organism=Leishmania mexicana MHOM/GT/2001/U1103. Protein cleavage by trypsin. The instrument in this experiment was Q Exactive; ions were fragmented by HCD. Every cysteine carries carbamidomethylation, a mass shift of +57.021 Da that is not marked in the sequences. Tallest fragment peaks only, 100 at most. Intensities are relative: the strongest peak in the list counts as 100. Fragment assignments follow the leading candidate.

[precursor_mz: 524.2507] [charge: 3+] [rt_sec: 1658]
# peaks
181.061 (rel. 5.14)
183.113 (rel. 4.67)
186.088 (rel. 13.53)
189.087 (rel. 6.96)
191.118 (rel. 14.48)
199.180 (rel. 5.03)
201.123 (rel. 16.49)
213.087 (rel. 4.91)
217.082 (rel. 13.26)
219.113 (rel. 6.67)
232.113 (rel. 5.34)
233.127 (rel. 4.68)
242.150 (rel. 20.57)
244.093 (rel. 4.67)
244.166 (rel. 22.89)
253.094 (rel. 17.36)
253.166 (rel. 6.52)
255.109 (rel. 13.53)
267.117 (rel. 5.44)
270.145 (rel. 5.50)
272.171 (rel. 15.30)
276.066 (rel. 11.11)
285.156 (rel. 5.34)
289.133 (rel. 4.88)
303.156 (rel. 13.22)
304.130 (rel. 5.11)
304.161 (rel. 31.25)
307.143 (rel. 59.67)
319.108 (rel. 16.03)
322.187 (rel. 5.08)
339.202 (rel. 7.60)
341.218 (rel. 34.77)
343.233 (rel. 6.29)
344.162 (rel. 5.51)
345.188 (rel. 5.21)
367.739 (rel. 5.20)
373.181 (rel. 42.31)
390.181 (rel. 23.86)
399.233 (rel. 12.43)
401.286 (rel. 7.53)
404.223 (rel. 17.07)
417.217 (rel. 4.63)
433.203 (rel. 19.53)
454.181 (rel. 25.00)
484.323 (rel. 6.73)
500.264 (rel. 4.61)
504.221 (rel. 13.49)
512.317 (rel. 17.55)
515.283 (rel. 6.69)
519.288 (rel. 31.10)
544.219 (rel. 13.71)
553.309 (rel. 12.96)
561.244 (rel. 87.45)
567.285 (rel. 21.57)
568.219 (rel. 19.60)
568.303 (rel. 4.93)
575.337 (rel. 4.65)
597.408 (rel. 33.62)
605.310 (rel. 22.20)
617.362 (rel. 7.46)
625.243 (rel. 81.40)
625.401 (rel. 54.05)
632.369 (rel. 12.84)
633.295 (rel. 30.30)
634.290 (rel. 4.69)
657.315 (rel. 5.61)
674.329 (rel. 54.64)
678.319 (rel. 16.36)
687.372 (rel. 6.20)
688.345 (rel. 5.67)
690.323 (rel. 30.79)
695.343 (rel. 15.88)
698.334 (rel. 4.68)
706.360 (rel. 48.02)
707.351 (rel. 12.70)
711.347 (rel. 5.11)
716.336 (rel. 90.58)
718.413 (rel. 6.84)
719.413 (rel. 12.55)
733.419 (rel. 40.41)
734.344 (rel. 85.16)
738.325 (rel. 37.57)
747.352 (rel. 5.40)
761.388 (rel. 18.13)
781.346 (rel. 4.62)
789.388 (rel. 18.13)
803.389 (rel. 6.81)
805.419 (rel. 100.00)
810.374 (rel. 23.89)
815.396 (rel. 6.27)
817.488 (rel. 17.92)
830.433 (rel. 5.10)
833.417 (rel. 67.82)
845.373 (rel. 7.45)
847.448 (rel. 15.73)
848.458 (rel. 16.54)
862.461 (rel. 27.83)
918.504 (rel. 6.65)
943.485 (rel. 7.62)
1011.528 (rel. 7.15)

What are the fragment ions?
m/z 307.143: y2
m/z 454.181: y3
m/z 568.219: y4
m/z 625.243: y5
m/z 738.325: y6
m/z 217.082: b2
m/z 373.181: b3
m/z 633.295: b5
m/z 734.344: b6
m/z 833.417: b7
m/z 417.217: b7²⁺
m/z 289.133: y2-H2O
m/z 390.181: y3-CH4SO
m/z 504.221: y4-CH4SO
m/z 561.244: y5-CH4SO
m/z 674.329: y6-CH4SO
m/z 716.336: b6-H2O
m/z 815.396: b7-H2O
m/z 189.087: a2
m/z 345.188: a3
m/z 805.419: a7
m/z 285.156: int LGN
m/z 319.108: int GNM[+15.9949]

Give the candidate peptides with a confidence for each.
#1 SERPYTVLGNM[+15.9949]CK	99%

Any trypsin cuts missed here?
There are none.